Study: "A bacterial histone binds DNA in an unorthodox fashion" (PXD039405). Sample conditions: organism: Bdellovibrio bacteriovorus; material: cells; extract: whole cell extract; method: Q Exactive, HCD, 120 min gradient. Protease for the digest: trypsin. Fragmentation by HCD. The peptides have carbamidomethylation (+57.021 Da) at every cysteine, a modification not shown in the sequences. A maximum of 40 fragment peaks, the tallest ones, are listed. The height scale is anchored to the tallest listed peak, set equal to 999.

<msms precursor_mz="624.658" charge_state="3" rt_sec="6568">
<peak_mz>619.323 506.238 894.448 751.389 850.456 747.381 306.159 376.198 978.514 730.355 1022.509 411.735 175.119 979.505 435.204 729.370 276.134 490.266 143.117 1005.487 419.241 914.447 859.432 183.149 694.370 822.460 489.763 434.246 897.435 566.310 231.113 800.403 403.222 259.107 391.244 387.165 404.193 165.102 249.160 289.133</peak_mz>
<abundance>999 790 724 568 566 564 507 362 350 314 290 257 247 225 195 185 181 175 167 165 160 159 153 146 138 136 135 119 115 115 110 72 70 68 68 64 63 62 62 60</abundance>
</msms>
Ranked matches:
1) PIAHFQGVQFQLAEMR (0.99)
Mods: none | Calculated monoisotopic mass: 1870.9512 Da | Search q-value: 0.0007 | Neutral mass: 1870.952 Da | Residues whose order the peaks leave open: P1-H4
Assigned peaks: y1 (175.119); y2 (306.159); y3 (435.204); y4 (506.238); y5 (619.323); y6 (747.381); y7 (894.448); y8 (1022.509); b4 (419.241); b5 (566.310); b6 (694.370); b7 (751.389); b7++ (376.198); b8 (850.456); b9 (978.514); b9++ (489.763); y2-NH3 (289.133); y6-H2O (729.370); y6-NH3 (730.355); y8-NH3 (1005.487); a2 (183.149); a4 (391.244); a8 (822.460); FQ internal (276.134); QFQ internal (404.193)